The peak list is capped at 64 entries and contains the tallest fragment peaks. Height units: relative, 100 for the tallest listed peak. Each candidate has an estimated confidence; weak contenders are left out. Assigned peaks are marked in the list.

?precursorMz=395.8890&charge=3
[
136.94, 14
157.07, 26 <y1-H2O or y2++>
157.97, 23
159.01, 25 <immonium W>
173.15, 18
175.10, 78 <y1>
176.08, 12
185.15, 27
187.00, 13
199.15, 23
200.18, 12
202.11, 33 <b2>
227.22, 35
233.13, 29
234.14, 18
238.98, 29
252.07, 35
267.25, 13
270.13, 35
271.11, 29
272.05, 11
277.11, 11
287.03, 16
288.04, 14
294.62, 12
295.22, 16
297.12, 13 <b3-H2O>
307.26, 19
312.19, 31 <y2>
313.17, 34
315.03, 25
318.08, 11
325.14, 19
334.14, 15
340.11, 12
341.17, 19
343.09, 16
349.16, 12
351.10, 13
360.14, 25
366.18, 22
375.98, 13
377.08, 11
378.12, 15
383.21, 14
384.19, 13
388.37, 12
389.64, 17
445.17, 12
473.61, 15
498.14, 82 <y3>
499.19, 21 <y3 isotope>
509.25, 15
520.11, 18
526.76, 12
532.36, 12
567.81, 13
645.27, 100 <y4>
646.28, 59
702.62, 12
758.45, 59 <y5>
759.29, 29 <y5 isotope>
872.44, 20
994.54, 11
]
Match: SNLILFWHR - 0.99
Molecular formula: C57H84N16O12; Intensity explained: 34%; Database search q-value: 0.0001; Protein: Deoxyribodipyrimidine photo-lyase (Tery_1113, Q116U8); Taxon: Trichodesmium erythraeum; Residues whose order the peaks leave open: S1-N2

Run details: The biological source of the sample is Trichodesmium erythraeum IMS101. Experimental condition: strain: IMS101. Digestion: trypsin. The instrument used was Orbitrap Fusion. MS2 resolution: low (0.5 m/z tolerance).